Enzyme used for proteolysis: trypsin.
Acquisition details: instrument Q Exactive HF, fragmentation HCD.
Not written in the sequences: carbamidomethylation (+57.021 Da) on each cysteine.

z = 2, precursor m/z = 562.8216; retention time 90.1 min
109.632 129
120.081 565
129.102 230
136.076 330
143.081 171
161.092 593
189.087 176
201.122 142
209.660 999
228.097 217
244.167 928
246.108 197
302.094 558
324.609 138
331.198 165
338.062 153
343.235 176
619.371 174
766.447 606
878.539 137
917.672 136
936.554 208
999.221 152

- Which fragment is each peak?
    244.17 y2
  343.24 y3
  619.37 y5
  766.45 y6
  936.55 y8
  189.09 b2
  246.11 b3
  129.10 y1-H2O
  228.10 b3-H2O
  161.09 a2
  120.08 immonium F
  136.08 immonium Y

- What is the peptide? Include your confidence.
  TSGLFIYVPK
Estimated confidence: 0.99

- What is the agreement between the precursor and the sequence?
  The theoretical m/z is 562.8211, which gives an error of +0.8 ppm.

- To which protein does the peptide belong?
  Fe-S cluster assembly protein SufD (BSQ49_06980, A0A3Q8C9M6, Liquorilactobacillus hordei), residues 143 to 152.

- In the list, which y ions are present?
  y2, y3, y5, y6 and y8.